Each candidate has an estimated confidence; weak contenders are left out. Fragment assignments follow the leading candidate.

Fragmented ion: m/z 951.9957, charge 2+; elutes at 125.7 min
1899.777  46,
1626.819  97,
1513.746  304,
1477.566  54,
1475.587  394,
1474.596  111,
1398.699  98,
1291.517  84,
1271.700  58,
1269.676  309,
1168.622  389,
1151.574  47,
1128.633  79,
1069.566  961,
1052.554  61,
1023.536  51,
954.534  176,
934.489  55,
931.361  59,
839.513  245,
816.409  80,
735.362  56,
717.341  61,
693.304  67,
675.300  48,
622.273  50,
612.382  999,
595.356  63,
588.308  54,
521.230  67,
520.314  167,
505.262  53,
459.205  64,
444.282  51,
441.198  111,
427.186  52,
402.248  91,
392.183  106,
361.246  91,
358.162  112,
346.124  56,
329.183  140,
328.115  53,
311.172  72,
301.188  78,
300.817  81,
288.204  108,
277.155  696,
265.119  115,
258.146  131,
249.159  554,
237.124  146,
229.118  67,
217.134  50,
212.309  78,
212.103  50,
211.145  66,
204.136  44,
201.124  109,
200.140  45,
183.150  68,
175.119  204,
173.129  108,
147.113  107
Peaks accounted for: 175.119 (y1+ +R); 288.204 (y2+ +L); 402.248 (y3+ +N); 612.382 (y5+ +PL); 839.513 (y7+ +NI); 954.534 (y8+ +D); 1069.566 (y9+ +N[Deamidated]); 1168.622 (y10+ +V); 1269.676 (y11+ +T); 1398.699 (y12+ +E); 1513.746 (y13+ +D); 1626.819 (y14+ +I); 277.155 (b2+ +LY); 505.262 (b4+ +ID); 735.362 (b6+ +ET); 595.356 (y5-NH3+); 1052.554 (y9-NH3+); 717.341 (b6-H2O+); 816.409 (b7-H2O+); 249.159 (a2+); 173.129 (int(TV-CO)); 183.150 (int(IP-CO)); 201.124 (int(TV)); 211.145 (int(IP)); 229.118 (int(ID)); 328.115 (int(DET-H2O)); 346.124 (int(DET)); 358.162 (int(IDE)); 392.183 (int(YID)); 459.205 (int(IDET))
Top candidate: LYIDETVN[Deamidated]DNIPLNLR, 0.99
Molecular formula: C84H135N21O29 | Monoisotopic mass: 1901.9735 Da | Mass error: +1.8 ppm | Explained intensity: 69% | Cleavages seen: 12 of 15 | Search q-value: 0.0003 | Species: Rattus norvegicus | Residues whose order the peaks leave open: L1-Y2, N10-I11, P12-L13

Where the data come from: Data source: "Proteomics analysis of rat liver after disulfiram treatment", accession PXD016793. Sample: Rattus norvegicus. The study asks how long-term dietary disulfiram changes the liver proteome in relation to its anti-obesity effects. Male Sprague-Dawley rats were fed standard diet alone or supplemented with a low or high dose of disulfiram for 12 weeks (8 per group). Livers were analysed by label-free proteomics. Recorded for this sample: strain: Sprague-Dawley; material: liver; treatment: none (standard diet alone); dose: 0 mg/kg body weight; medium: standard diet; time: 12 weeks. The peptides result from digestion with trypsin. Recorded with HCD fragmentation (instrument: Q Exactive).